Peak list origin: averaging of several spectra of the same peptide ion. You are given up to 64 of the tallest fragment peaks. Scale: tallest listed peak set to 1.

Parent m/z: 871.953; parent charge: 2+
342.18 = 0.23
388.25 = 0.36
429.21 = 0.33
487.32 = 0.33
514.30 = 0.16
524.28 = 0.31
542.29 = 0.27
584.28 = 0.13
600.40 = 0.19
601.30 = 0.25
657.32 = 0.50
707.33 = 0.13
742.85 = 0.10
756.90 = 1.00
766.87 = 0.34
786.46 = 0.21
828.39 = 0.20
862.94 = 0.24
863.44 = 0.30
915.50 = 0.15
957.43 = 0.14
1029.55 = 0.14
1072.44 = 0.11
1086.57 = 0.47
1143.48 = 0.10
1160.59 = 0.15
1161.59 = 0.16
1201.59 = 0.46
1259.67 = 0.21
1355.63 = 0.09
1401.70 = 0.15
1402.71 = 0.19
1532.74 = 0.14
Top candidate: PIMSLDGNEDAIVGALK
Chance of being right: 99%
Modifications: none
Chemical formula: C75H127N19O26S
Intensity explained: 76%
Bond coverage: 12 of 16
Interpreted peaks: 388.25 [y4], 487.32 [y5], 600.40 [y6], 786.46 [y8], 915.50 [y9], 1029.55 [y10], 1086.57 [y11], 1201.59 [y12], 601.30 [y12^2], 1401.70 [y14], 1532.74 [y15], 766.87 [y15^2], 342.18 [b3], 429.21 [b4], 542.29 [b5], 657.32 [b6], 828.39 [b8], 1072.44 [b10], 1143.48 [b11], 1355.63 [b13], 524.28 [b5-H2O], 514.30 [a5], 862.94 [prec-H2O^2], 863.44 [prec-H2O^2 13C], 1402.71 [y14 13C]

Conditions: Taxonomy: Zea mays. Peptide fragmentation: CID.